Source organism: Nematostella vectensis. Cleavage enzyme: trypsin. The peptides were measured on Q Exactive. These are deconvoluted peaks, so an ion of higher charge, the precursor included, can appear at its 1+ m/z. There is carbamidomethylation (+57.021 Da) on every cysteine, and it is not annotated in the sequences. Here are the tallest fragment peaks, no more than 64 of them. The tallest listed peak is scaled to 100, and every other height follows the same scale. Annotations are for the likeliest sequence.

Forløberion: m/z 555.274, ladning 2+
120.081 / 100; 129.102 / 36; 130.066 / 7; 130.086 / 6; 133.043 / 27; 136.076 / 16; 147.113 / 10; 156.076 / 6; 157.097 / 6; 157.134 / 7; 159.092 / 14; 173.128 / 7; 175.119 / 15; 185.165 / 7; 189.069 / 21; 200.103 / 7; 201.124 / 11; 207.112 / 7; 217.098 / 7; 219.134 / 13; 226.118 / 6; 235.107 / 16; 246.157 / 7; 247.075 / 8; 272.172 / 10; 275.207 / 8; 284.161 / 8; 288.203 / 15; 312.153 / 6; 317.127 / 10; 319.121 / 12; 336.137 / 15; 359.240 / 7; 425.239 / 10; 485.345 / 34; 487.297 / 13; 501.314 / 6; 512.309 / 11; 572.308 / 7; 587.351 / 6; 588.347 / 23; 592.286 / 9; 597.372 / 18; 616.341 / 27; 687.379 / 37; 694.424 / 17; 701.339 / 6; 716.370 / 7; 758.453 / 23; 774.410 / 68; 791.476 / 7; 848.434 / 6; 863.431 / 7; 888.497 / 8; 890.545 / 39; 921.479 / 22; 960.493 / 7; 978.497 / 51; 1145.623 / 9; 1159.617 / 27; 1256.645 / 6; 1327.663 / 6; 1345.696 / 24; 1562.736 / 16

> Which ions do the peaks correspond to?
ion	m/z
imm(F)	120.081
y1	175.119
b2	189.069
y2	246.157
b3	336.137
y3	359.240
y4	487.297
y5	616.341
y6	687.379
y7	774.410
y8	921.479
y9-H2O	960.493
y9	978.497

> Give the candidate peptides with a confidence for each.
{"MGFSAEQIAR": "99%"}